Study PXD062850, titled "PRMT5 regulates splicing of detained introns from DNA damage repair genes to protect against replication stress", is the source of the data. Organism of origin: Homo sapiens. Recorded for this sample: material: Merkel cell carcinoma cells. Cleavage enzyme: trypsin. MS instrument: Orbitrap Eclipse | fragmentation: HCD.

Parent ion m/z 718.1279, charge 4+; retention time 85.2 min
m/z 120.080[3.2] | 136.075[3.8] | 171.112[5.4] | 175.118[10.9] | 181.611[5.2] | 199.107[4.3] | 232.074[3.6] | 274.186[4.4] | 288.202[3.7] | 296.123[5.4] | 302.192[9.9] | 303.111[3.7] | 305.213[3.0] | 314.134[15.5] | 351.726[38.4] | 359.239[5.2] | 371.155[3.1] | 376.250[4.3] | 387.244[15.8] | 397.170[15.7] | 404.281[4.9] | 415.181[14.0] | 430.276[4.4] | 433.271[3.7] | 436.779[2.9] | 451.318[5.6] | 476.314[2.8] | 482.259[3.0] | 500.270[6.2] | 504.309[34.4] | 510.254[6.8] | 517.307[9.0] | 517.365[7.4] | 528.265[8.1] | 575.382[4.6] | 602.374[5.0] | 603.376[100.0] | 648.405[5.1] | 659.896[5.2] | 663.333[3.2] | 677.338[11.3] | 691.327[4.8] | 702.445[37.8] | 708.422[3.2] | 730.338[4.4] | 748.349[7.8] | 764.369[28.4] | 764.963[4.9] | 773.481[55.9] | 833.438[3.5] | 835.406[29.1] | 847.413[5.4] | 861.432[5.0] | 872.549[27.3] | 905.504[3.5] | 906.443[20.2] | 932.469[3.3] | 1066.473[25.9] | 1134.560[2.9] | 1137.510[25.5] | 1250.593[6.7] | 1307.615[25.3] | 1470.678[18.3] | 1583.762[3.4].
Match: [+304.2071]-AGAVVAVPTDTLYGLAC[+57.0215]AASC[+57.0215]SAALR
Confidence: 0.99
Other candidates: none found
Elemental formula: C117[13C]7H206N32[15N]2O39S2 | Precursor mass error: +0.9 ppm | Bond coverage: 22 of 25 | From protein: Threonylcarbamoyl-AMP synthase (YRDC, Q86U90) | Neutral mass: 2868.482 Da | Stretches of unproven order: P8-T11
Peak labels: 136.075 Imm-Y, 171.112 int(AV), 175.118 y1, 199.107 int(PT), 232.074 int(AC[+57.0215]), 288.202 y2, 296.123 int(PTD-H2O), 303.111 int(AC[+57.0215]A), 305.213 intact tag, 314.134 int(PTD), 359.239 y3, 376.250 b1, 415.181 int(PTDT), 430.276 y4, 433.271 b2, 476.314 a3, 504.309 b3, 517.307 y5, 528.265 int(PTDTL), 575.382 a4, 603.376 b4, 677.338 y6, 691.327 int(PTDTLY), 702.445 b5, 764.369 y7, 773.481 b6, 835.406 y8, 872.549 b7, 906.443 y9, 1066.473 y10, 1137.510 y11, 1250.593 y12, 1307.615 y13, 1470.678 y14, 1583.762 y15